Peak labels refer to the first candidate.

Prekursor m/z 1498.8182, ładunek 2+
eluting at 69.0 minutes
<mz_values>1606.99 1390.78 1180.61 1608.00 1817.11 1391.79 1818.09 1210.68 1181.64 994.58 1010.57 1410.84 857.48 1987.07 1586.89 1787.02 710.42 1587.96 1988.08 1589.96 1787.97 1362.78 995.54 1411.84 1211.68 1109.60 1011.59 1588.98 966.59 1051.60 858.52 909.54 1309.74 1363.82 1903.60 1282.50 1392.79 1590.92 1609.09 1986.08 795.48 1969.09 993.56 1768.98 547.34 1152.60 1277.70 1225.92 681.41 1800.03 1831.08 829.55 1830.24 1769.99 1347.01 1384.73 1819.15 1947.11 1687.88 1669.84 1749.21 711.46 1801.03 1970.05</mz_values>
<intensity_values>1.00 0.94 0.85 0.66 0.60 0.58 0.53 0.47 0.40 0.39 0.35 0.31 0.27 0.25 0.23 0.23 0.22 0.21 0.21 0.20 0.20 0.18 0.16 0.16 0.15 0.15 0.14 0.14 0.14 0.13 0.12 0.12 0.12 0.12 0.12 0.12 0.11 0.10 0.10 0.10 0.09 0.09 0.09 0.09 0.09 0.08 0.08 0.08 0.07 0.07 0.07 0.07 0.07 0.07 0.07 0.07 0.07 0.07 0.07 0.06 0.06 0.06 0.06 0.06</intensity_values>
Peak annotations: 681.41 y3 +TEK[+304.2071] | 795.48 y4 +N | 909.54 y5 +N | 1010.57 y6 +T | 1109.60 y7 +V | 1210.68 y8 +T | 1309.74 y9 +V | 1410.84 y10 +T | 1606.99 y12 +PV | 1817.11 y14 +PI | 1225.92 y19(2+) | 1282.50 y20(2+) +I | 547.34 b2 +[+304.2071]-EI | 710.42 b3 +Y | 857.48 b4 +F | 994.58 b5 +H | 1051.60 b6 +G | 1180.61 b7 +E | 1277.70 b8 +P | 1390.78 b9 +I | 1586.89 b11 +PV | 1687.88 b12 +T | 1787.02 b13 +V | 1987.07 b15 +TV | 993.56 y6-17 | 1589.96 y12-17 | 1800.03 y14-17 | 1986.08 y16-17 | 1669.84 b12-18 | 1768.98 b13-18 | 1969.09 b15-18 | 829.55 a4 | 966.59 a5 | 1152.60 a7 | 1362.78 a9 | 711.46 b3+i | 858.52 b4+i | 995.54 b5+i | 1011.59 y6+i | 1181.64 b7+i | 1211.68 y8+i | 1391.79 b9+i | 1411.84 y10+i | 1587.96 b11+i | 1590.92 y12-17+i | 1608.00 y12+i | 1787.97 b13+i | 1801.03 y14-17+i | 1818.09 y14+i | 1970.05 b15-18+i | 1988.08 b15+i
ID: [+304.2071]-EIYFHGEPIPVTVTVTNNTEK[+304.2071]
Assignment confidence: firm
Competing matches: none found
Formula: C124[13C]14H216N28[15N]4O41 | Monoisotopic mass: 2995.6152 Da | Error: +2.2 ppm | Share of listed intensity explained: 91% | Bonds covered: 17 of 20 | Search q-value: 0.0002 | Organism: Homo sapiens | Order taken from the database: P10-V11, T19-K21

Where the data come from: The sample comes from Homo sapiens. Recorded for this sample: material: retina (macular punch inferior to fovea); mixed in multiplex: post-mortem interval 12 h and 18 h, 7 donors; fraction: high pH fraction 27% acetonitrile. The enzyme used for digestion was trypsin. Setup: Orbitrap Eclipse, CID. Fragments were measured at unit resolution, so match them within 0.5 m/z.